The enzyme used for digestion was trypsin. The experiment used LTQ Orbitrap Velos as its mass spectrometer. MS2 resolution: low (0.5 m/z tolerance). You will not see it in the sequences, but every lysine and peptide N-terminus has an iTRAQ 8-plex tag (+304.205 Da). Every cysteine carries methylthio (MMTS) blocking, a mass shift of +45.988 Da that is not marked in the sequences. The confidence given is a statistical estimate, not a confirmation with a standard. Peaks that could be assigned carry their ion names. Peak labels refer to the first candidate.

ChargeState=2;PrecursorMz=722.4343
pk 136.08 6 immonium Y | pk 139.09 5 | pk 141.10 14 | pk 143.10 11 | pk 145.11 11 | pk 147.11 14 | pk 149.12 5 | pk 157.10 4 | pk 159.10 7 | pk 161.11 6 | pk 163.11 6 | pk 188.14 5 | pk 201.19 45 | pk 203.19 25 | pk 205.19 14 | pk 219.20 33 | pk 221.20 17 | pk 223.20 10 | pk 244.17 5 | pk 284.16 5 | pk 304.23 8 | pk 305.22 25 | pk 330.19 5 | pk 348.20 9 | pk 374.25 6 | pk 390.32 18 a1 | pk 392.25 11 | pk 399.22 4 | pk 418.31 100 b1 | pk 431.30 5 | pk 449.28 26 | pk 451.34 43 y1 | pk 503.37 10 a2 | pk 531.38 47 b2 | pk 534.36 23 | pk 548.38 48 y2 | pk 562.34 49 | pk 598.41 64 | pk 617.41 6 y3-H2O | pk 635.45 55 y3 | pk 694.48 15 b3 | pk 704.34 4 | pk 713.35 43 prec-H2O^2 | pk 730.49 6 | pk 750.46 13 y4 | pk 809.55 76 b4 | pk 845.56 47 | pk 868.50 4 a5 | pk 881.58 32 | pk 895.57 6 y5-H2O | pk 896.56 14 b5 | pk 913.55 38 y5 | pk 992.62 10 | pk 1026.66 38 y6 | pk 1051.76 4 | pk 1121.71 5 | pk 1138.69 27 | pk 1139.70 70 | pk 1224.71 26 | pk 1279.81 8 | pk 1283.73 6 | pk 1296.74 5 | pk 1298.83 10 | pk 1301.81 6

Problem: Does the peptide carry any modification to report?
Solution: No, none.

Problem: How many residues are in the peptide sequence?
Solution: The peptide is 7 residues long.

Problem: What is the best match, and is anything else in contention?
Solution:
1. LIYDSPK 98%

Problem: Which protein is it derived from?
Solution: Tudor domain-containing protein (VITISV_002799, A5BII6), residues 1218 to 1224; number of other genes with the same peptide: 3.

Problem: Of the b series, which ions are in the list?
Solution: b1, b2, b3, b4 and b5.